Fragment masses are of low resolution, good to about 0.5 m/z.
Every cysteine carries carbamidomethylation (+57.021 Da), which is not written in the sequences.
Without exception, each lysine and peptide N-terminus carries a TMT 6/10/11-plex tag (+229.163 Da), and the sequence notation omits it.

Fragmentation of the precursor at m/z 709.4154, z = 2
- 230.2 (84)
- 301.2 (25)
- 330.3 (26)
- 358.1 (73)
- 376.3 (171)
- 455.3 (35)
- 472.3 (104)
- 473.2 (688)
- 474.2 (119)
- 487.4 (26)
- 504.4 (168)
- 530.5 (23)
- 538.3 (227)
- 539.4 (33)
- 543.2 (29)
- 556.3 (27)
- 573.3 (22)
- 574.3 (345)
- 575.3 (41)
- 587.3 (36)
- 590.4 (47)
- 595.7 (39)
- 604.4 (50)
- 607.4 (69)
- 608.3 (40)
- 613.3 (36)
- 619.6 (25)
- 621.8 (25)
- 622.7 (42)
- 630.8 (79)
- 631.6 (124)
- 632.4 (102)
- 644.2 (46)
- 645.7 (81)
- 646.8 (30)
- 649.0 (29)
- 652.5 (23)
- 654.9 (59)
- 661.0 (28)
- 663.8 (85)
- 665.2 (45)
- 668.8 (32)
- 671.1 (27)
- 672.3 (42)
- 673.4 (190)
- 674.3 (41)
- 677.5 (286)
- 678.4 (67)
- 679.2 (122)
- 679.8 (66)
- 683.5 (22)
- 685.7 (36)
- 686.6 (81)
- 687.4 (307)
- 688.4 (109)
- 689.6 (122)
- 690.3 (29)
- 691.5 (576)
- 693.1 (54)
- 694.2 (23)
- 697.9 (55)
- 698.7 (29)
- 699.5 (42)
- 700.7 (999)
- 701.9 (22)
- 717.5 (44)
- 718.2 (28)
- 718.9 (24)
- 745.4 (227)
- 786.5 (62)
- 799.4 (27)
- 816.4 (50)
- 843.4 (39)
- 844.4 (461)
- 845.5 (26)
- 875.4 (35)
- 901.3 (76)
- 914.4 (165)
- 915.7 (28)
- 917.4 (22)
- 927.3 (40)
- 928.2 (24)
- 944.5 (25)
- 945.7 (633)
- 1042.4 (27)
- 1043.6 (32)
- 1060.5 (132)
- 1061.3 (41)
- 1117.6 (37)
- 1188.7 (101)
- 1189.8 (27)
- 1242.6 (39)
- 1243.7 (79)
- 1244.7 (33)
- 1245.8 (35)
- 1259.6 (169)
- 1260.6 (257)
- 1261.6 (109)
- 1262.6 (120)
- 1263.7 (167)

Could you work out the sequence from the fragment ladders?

Given a precursor m/z of 709.4154 and a charge of 2+, the neutral mass equals 1416.816 Da.

y ions in order from the C-terminus, measured from water plus a proton (19.018):
y1 376.3: +357.3 = K(+229.16)
y2 473.2: +96.9 = P
y3 574.3: +101.1 = T
y4 673.4: +99.1 = V
y5 786.5: +113.1 = L/I
y7 1060.5: +274.0 = possibly C(+57.02) + N, or H + H (order not shown)
Subtracting the last y ion from MH+: 357.3 = Q with the terminal +229.16

b series read N-terminus first; origin at a proton (1.007):
b1 358.1: +357.1 = Q with the terminal +229.16
b2 472.3: +114.2 = N
b3 632.4: +160.1 = C(+57.02)
b4 745.4: +113.0 = L/I
b5 844.4: +99.0 = V
Last b ion to MH+ minus water: 555.4 = residues left unassigned

Spectrum assigned to QNCLVTPK (calc. 1416.816 Da). The mass differences alone cannot distinguish L from I.

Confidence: very high, 99%
Peaks accounted for: y1 376.3, y2 473.2, y3 574.3, y4 673.4, y5 786.5, y7 1060.5, b1 358.1, b2 472.3, b3 632.4, b4 745.4, b5 844.4, y3-H2O 556.3, y7-NH3 1043.6, a1 330.3, a3 604.4, precursor-H2O 2+ 700.7, y2 isotope 474.2, y3 isotope 575.3, y4 isotope 674.3, b5 isotope 845.5